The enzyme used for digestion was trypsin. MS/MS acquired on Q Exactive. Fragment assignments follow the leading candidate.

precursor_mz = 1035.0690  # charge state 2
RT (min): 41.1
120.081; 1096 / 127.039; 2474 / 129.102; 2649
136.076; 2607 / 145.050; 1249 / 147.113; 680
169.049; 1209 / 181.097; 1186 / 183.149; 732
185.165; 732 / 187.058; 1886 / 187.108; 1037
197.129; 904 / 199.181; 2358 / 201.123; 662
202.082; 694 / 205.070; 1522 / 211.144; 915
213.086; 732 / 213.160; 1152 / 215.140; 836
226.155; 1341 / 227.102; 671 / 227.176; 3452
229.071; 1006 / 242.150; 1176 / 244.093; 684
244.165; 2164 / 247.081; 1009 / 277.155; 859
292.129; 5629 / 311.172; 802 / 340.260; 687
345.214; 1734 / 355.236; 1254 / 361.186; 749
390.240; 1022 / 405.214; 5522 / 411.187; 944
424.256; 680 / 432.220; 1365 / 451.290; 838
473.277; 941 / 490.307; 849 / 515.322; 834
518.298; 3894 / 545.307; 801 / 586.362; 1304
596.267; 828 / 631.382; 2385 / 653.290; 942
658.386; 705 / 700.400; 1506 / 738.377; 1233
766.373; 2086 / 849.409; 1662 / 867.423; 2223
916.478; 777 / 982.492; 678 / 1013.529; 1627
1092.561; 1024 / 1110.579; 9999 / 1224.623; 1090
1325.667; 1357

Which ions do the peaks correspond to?
- y12, 1110.579
- IYQ internal, 405.214
- b4, 518.298
- b2, 227.176
- y1-H2O, 129.102
- imm. Y, 136.076
- b5, 631.382
- a2, 199.181
- y2, 244.165
- y3, 345.214
- y11, 1013.529
- y8, 700.400
- y14, 1325.667
- y2-H2O, 226.155
- y6, 586.362
- QLI internal, 355.236
- AGI internal, 242.150
- y13, 1224.623
- y12-H2O, 1092.561
- b3, 390.240
- PPSE internal, 411.187
- a4, 490.307
- y5, 515.322
- y10, 916.478
- EGG internal, 244.093
- y1, 147.113

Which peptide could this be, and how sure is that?
IIYQLITNPPSEGGAGITPK
How sure: very high

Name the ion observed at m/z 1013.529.
m/z 1013.529 is identified as y11, representing the last 11 residues (PSEGGAGITPK), charge 1+.

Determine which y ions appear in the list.
y1, y2, y3, y5, y6, y8, y10, y11, y12, y13 and y14.